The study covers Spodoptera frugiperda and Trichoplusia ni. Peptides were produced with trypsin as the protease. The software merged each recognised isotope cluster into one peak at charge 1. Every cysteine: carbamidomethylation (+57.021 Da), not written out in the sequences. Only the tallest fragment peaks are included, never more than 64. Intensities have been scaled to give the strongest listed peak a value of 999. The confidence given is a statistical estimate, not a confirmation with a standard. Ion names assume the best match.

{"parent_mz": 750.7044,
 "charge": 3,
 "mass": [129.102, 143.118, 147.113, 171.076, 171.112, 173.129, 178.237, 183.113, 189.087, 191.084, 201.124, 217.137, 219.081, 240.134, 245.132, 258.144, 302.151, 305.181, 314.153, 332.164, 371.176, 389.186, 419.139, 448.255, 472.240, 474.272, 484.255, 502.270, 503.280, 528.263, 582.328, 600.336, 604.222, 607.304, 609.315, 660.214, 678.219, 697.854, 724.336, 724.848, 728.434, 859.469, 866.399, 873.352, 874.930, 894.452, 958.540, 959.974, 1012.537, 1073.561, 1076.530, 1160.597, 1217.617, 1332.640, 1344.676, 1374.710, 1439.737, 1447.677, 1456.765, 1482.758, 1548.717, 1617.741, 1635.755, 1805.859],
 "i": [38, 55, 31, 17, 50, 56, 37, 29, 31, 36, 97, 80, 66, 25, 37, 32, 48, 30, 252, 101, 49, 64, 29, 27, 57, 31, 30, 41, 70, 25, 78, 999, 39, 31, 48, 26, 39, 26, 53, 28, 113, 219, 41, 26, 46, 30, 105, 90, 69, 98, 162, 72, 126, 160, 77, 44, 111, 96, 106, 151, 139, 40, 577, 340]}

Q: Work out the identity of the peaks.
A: y(1) = 147.113; y(3) = 305.181; y(5) = 503.280; y(6) = 600.336; y(7) = 728.434; y(8) = 859.469; y(9) = 958.540; y(10) = 1073.561; y(11) = 1160.597; y(12) = 1217.617; y(12)^2 = 609.315; y(13) = 1332.640; y(14) = 1447.677; y(14)^2 = 724.336; y(15) = 1548.717; y(16) = 1635.755; y(17)^2 = 874.930; y(18) = 1805.859; y(19)^2 = 959.974; b(2) = 201.124; b(3) = 332.164; b(5) = 502.270; y(1)-18 = 129.102; y(6)-18 = 582.328; y(16)-18 = 1617.741; y(17)-17^2 = 866.399; b(2)-18 = 183.113; b(3)-18 = 314.153; b(5)-18 = 484.255; a(2) = 173.129; a(5) = 474.272; int LG-28 = 143.118; int ST-18 = 171.076; int LG = 171.112; int ST = 189.087; int SM-28 = 191.084; int ML-28 = 217.137; int SM = 219.081; int GIS-18 = 240.134; int ML = 245.132; int GIS = 258.144; int MLG = 302.151; int SMLG = 389.186; int STDD = 419.139

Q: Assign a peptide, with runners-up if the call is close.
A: ISMLGISTDDGSDVMKPPTGTK
Certainty: 99%

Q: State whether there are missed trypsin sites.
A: Missed cleavages: none.

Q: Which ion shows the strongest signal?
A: m/z 600.336 corresponds to y(6), i.e. the last 6 residues (PPTGTK), charge 1+.